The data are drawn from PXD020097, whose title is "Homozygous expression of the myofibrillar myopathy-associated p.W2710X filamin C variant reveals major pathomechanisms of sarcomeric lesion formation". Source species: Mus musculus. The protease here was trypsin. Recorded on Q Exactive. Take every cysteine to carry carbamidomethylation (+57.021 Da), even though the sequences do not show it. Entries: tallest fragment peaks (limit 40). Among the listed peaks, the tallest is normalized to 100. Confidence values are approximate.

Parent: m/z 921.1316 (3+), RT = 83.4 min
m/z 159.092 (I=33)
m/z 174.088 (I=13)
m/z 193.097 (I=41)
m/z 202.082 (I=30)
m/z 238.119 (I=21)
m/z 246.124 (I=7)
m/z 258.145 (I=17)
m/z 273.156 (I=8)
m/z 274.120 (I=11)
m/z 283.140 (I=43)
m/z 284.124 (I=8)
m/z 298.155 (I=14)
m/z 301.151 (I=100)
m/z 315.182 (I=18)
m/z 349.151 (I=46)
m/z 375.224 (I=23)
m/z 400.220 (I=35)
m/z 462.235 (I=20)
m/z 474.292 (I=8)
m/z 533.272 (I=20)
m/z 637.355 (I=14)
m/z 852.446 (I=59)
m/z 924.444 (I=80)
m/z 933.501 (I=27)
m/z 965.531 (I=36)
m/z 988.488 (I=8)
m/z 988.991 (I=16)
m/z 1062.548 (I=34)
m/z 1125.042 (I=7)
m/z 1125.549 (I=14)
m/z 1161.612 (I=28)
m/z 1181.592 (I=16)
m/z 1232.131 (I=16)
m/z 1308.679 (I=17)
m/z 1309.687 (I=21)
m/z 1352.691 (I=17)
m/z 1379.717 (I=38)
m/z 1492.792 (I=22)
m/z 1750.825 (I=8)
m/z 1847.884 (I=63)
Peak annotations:
- 159.09: immonium W
- 174.09: a2
- 202.08: b2
- 246.12: internal SW-CO
- 258.15: y2-H2O
- 273.16: a3
- 274.12: internal SW
- 283.14: b3-H2O
- 284.12: b3-NH3
- 301.15: b3
- 315.18: internal WK
- 375.22: y3
- 400.22: b4
- 474.29: y4
- 637.36: y5
- 852.45: y7
- 924.44: y17++
- 965.53: y8
- 988.49: y18++
- 988.99: y18++ isotope
- 1125.04: y20++
- 1125.55: y20++ isotope
- 1181.59: y21++
- 1352.69: y12
- 1750.83: y16
- 1847.88: y17
Top candidate: NSVVISWKPPADDGGSWITNYVVEK (confidence 99%)
Modifications: none; Theoretical neutral mass: 2760.3759 Da; Error: -1.1 ppm; Share of listed intensity explained: 66%; From protein: Titin (Ttn, A2ASS6); Protein positions: 32527-32551; Precursor neutral mass: 2760.373 Da; Stretches of unproven order: N1-S2, S6-W7, P10-D13, G14-W17, T19-N20, V23-K25